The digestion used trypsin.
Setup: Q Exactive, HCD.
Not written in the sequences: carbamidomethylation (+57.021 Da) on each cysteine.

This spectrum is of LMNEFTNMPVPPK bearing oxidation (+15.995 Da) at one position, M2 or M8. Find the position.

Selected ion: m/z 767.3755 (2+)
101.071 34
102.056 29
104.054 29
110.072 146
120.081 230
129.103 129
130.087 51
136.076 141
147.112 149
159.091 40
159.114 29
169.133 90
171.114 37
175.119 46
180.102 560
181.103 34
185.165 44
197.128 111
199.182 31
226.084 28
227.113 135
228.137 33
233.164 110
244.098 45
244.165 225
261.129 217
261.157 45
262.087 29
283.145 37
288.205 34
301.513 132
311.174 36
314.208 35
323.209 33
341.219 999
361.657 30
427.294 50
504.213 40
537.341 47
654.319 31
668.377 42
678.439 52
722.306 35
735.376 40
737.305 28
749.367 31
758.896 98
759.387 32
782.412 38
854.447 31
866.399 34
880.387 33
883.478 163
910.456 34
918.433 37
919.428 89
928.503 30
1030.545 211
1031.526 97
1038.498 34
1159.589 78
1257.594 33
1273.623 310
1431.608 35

M2 fits b2 at 261.129, y9 at 1030.545 and y11 at 1273.623; the alternative, M8, fails to. The site is M2, and the peptide is written LM[+15.9949]NEFTNMPVPPK.

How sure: very strong
Interpreted peaks: immonium E at 102.06 | immonium M at 104.05 | immonium F at 120.08 | y1-H2O at 129.10 | y1-NH3 at 130.09 | y1 at 147.11 | b2-CH4SO at 197.13 | y2 at 244.17 | b2 at 261.13 | internal M[+15.9949]N at 262.09 | b3-CH4SO at 311.17 | y3-H2O at 323.21 | y3 at 341.22 | b4 at 504.21 | y5 at 537.34 | y6 at 668.38 | precursor-CH4SO++ at 735.38 | y7 at 782.41 | y8 at 883.48 | y9 at 1030.55 | y10 at 1159.59 | y11 at 1273.62